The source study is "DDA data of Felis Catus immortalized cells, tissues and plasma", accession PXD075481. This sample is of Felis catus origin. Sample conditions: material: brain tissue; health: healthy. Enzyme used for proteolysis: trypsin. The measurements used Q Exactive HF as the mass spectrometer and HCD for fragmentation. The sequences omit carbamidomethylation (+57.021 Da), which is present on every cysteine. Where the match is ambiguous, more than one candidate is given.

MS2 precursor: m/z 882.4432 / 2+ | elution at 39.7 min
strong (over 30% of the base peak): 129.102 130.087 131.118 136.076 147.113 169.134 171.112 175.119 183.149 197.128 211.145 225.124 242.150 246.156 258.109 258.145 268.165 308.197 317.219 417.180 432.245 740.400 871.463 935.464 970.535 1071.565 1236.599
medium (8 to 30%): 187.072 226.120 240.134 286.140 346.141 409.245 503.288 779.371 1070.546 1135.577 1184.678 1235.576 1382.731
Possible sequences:
  VPTM[Oxidation]ALTVGVGTLM[Oxidation]DAR - very likely, 90%
Monoisotopic mass: 1762.8957 Da
Share of listed intensity explained: 22%
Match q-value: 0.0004
From protein: Glucosamine-6-phosphate isomerase (GNPDA1, A0ABI8AIC2)
Residues: 202-218
Species: Felis catus
Residues whose order the peaks leave open: V1-P2, T3-L6, T7-V8, G9-V10, G11-D15
Fragment matches: 175.119 is y1, 246.156 is y2, 779.371 is y7, 935.464 is y9, 1135.577 is y11, 197.128 is b2, 871.463 is y9-CH4SO, 970.535 is y10-CH4SO, 169.134 is a2